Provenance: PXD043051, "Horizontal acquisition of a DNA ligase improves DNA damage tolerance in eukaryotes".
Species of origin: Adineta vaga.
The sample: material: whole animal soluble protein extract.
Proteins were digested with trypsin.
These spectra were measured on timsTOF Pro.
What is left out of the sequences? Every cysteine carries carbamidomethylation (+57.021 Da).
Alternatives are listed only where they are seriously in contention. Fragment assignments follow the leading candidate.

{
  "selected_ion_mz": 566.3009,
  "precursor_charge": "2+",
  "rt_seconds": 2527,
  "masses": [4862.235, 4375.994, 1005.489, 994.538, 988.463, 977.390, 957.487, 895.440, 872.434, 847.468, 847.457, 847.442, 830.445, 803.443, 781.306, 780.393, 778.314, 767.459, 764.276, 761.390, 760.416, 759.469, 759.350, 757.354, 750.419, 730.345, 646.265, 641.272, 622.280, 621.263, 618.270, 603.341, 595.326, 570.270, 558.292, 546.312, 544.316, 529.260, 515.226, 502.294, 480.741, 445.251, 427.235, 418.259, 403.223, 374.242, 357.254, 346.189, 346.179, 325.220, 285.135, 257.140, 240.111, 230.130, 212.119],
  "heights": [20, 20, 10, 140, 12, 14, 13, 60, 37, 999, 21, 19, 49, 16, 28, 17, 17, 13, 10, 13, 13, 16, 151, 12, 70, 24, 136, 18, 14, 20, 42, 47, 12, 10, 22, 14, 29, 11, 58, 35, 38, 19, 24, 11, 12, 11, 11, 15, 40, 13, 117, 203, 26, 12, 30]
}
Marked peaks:
ion	m/z
y3 +IDR	403.22
y4 +V	502.29
y5 +T	603.34
y6 +F	750.42
y7 +P	847.47
y8 +F	994.54
b2 +HF	285.14
b4 +PF	529.26
b8	957.49
y7-NH3	830.45
a2	257.14
PFT internal	346.18
Interpretation: HFPFTVIDR
Chance of being right: 99%
Runners-up: none
Modified residues: none | Monoisotopic mass: 1130.5873 Da | Share of listed intensity explained: 61% | Cleavages seen: 7 of 8 | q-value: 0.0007 | Measured neutral mass: 1130.587 Da | Order not fixed by the main ion series: I7-D8